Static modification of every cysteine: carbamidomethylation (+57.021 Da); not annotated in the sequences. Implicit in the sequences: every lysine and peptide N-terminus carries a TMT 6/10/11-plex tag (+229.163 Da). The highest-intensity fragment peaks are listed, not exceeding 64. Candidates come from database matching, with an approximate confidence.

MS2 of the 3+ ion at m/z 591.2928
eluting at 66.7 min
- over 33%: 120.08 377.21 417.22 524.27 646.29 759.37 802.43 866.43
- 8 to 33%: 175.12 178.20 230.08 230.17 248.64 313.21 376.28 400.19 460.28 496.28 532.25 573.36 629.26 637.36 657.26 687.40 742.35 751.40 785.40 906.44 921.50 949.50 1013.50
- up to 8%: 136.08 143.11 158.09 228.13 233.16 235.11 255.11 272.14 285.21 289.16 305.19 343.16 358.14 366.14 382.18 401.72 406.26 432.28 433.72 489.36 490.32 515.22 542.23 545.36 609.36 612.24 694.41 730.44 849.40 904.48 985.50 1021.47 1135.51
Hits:
1) M[Oxidation]FLNDFLNDQNR	99%
Modifications: oxidation on M1
Chemical formula: C74[13C]4H119N20[15N]O24S
Calculated monoisotopic mass: 1770.8562 Da
Share of listed intensity explained: 81%
Bonds covered: 11 of 11
Taxon: Mus musculus
Observed mass: 1770.857 Da
Marked peaks: b5-CH4SO (802.43); imm(F) (120.08); y5 (646.29); b2 (524.27); b5 (866.43); y6 (759.37); y3 (417.22); b1 (377.21); b3 (637.36); y5-NH3 (629.26); y4 (532.25); y1 (175.12); a2 (496.28); y7 (906.44); b3-CH4SO (573.36); b2-CH4SO (460.28); tag ion (230.17); b4 (751.40); b6-CH4SO (949.50); b4-CH4SO (687.40); y6-NH3 (742.35); internal ND (230.08); y3-NH3 (400.19); b6 (1013.50); y8 (1021.47); y2-NH3 (272.14); y2 (289.16); internal LN (228.13); y9 (1135.51); internal NDQ (358.14); a3 (609.36); a6 (985.50); b5-NH3 (849.40); y1-NH3 (158.09); y4-NH3 (515.22); internal LND (343.16)

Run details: Source organism: Mus musculus. Conditions of this sample: run type: fraction series; material: liver; genotype: Hlcs floxed; time: 24 h fasted; tmt mix: eGFP-injected control and iCre-injected Hlcs liver knockout; fraction: 9. The digest was prepared with trypsin. Fragmentation was carried out by HCD, with Orbitrap Fusion Lumos as the instrument.